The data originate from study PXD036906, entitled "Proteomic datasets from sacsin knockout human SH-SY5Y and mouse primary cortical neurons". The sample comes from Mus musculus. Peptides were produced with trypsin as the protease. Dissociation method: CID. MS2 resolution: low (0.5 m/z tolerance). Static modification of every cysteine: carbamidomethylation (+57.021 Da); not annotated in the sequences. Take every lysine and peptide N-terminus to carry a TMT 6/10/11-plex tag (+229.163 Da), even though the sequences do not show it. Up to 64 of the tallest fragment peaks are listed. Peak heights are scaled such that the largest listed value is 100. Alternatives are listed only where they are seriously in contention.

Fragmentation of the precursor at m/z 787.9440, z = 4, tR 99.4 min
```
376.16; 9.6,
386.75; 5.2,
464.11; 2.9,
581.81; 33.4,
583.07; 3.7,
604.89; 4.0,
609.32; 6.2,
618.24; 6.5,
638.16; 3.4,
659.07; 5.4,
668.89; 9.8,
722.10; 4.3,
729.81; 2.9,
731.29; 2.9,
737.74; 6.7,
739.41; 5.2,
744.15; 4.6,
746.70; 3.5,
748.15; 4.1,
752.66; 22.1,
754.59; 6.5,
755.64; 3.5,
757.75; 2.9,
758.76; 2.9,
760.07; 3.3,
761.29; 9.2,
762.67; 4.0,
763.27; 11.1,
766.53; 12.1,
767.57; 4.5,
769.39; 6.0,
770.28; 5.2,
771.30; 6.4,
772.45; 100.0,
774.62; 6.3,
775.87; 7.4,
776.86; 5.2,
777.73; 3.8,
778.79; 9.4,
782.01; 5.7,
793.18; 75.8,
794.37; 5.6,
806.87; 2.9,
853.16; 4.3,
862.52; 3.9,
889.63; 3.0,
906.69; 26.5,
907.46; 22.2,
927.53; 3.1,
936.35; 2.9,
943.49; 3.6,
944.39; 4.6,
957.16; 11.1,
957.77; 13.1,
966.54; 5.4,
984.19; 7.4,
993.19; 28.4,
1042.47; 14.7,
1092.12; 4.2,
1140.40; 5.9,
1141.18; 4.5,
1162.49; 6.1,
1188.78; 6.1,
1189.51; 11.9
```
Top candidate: VACVIPPVVATPPSLWVARPPSLYSSR [0.90]
Modified residues: only the fixed ones; Precursor mass error: -0.0 ppm; Backbone bonds with an ion: 7 of 26; Protein: E1A-binding protein p400 (Ep400, Q8CHI8); Species: Mus musculus; Observed mass: 3147.747 Da; Residues the ladder does not order: V1-I5, P12-S14, L15-R27
Peaks accounted for:
b11²⁺	668.89
y13²⁺	766.53
b5	772.45
y22³⁺	793.18
y8 or y16²⁺	906.69
y17²⁺	957.77
b7	966.54
y18²⁺	993.19
y19²⁺	1042.47
y20²⁺	1092.12
y22²⁺	1189.51